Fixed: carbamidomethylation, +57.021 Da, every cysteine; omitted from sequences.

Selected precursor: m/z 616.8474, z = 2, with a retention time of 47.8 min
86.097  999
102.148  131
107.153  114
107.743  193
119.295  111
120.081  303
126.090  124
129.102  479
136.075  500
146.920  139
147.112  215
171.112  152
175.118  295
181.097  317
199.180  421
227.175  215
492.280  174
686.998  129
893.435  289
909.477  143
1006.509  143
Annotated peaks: 147.11 = y(1) +K | 492.28 = y(4) +PTF | 893.44 = y(8) | 1006.51 = y(9) +L | 227.18 = b(2) +LI | 129.10 = y(1)-H2O | 199.18 = a(2) | 171.11 = LG internal | 86.10 = immonium L/I | 120.08 = immonium F
Possible sequences: {"LILGSEQPTFK": "good"}
Modified residues: none
Monoisotopic mass: 1231.6812 Da
Explained intensity: 61%
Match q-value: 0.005
Protein match: DNA damage-binding protein 1 (ASPBRDRAFT_122411, A0A1L9UP73)
Protein's organism: Aspergillus brasiliensis
Measured neutral mass: 1231.680 Da
Residues whose order the peaks leave open: G4-Q7, P8-F10

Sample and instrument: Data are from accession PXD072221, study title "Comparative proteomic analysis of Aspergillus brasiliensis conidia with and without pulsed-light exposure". The origin of the sample is Aspergillus brasiliensis CBS 101740. Conditions of this sample: strain: CBS 101740; material: conidia; treatment: untreated control; dose: 0 J/cm2. Protease: trypsin. The instrument used was Q Exactive HF.